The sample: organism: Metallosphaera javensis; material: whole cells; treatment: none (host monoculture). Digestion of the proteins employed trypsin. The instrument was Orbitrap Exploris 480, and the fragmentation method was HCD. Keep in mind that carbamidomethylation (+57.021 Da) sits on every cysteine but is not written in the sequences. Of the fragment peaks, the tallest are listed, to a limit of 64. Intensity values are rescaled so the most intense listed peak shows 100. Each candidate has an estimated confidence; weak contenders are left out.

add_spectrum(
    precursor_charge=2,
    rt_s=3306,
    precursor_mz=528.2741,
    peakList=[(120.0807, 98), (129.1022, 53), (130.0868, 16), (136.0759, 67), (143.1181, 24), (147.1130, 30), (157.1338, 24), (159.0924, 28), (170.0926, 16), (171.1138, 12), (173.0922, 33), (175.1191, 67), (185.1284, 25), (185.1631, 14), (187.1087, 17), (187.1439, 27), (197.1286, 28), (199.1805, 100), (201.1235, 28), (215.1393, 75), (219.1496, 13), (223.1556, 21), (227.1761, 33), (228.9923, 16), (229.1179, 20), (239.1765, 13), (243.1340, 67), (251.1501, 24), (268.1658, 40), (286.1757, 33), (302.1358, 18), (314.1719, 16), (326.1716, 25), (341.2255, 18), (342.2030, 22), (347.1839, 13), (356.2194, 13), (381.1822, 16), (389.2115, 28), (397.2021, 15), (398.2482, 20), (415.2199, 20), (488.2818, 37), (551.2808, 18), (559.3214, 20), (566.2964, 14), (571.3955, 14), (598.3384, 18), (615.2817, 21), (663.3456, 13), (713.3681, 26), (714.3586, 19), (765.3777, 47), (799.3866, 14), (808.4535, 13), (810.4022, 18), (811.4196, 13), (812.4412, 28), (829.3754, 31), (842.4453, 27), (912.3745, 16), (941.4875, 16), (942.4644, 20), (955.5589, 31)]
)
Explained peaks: 147.11: y1 +K | 381.18: y3 +SM(+15.99) | 615.28: y5 +SF | 714.36: y6 +V | 829.38: y7 +D | 942.46: y8 +L | 227.18: b2 +LL | 342.20: b3 +D | 129.10: y1-18 | 130.09: y1-17 | 551.28: y5-64 | 765.38: y7-64 | 199.18: a2 | 302.14: int DVS | 415.22: int LDVS | 120.08: immonium F
Top hit: LLDVSFSM(+15.99)K (confident)
Monoisotopic mass: 1054.5369 Da
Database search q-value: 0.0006
Observed mass: 1054.534 Da
Stretches of unproven order: S5-F6, S7-M8